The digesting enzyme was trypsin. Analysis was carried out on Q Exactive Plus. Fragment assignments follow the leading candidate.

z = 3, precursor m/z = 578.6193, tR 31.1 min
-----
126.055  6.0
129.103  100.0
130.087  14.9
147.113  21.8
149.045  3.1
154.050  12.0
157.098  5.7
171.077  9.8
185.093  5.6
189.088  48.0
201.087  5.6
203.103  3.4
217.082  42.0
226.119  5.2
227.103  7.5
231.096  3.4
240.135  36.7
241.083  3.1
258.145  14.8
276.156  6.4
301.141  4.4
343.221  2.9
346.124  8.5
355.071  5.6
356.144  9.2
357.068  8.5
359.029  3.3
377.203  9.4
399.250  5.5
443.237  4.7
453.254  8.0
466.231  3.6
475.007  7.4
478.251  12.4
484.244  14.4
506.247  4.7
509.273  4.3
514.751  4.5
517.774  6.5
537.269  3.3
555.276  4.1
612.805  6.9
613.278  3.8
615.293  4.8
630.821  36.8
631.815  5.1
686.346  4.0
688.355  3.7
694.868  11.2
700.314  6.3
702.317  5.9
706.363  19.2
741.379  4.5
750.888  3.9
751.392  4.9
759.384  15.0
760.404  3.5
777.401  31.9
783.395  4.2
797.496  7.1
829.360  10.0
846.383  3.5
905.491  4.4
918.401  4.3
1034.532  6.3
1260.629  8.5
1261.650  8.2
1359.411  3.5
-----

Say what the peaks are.
y1-H2O	129.103
y1-NH3	130.087
y1	147.113
int(TT-H2O)	185.093
a2	189.088
int(AE)	201.087
int(TT)	203.103
b2	217.082
int(PE)	227.103
int(TE)	231.096
y2-H2O	258.145
y2	276.156
b3	346.124
int(PEE)	356.144
y3	377.203
y8^2+	453.254
y4	478.251
int(EEKP)	484.244
b9^2+	514.751
y9^2+	517.774
int(PEEKA)	555.276
y11^2+	630.821
y12-NH3^2+	686.346
y6-H2O	688.355
y12^2+	694.868
b6	700.314
y6	706.363
y13^2+	759.384
y7	777.401
b7	829.360
y8	905.491
y9	1034.532
y11	1260.629

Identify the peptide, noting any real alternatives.
SEEKPEEKAEVTTEK (confidence 0.99)

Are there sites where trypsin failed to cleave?
n = 1; after K8.

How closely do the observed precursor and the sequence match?
With a calculated m/z of 578.6195, the error comes to -0.4 ppm.